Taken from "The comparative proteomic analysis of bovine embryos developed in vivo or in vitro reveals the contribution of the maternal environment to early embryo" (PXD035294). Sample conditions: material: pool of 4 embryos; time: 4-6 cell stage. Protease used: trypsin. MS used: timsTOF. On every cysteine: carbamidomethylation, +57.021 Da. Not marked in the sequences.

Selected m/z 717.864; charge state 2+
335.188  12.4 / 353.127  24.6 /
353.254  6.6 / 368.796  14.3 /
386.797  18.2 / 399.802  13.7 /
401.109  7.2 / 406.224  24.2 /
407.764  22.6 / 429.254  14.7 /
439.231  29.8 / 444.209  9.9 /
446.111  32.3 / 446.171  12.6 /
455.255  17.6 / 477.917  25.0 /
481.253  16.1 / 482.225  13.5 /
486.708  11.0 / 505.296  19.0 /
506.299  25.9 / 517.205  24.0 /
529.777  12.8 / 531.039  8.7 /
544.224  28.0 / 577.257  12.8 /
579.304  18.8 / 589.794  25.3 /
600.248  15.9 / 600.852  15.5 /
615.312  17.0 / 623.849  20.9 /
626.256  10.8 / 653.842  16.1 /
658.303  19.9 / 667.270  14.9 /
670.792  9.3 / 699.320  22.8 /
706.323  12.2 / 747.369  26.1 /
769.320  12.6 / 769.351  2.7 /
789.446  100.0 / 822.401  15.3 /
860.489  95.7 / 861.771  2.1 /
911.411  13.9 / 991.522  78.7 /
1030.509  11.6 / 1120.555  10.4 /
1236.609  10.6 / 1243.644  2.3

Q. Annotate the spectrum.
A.
335.188  y3+
406.224  y4+
505.296  y5+
789.446  y8+
860.489  y9+
991.522  y10+
1120.555  y11+
444.209  b4+
699.320  b7-H2O+
446.171  internal NEMA

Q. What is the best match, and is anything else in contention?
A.
1. TVNEMAANVVASTK (prob. 99%)